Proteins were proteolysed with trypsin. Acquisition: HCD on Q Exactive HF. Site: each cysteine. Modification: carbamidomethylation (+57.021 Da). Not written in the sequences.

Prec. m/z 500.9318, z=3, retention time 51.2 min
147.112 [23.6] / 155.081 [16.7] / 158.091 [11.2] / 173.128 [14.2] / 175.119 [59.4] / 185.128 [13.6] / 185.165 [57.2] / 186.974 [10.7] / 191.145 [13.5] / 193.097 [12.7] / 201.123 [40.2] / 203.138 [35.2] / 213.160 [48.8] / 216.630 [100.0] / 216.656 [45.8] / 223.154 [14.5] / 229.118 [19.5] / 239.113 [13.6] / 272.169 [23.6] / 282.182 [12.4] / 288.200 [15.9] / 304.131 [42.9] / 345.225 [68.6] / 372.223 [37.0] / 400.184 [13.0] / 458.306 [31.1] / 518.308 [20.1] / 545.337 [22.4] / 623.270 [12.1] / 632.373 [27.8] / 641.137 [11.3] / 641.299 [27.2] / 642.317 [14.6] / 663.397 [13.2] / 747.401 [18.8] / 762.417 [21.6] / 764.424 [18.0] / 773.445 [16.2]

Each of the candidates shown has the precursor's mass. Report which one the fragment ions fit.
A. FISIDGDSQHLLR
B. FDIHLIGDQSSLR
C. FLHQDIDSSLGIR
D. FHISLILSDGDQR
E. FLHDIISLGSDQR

C. Series b and y, matched ions: 2 for A, 2 for B, 8 for C, 1 for D and 1 for E.

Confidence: confident
Identified fragments:
158.091,y1-NH3
175.119,y1
288.200,y2
345.225,y3
458.306,y4
545.337,y5
632.373,y6
641.299,b5
747.401,y7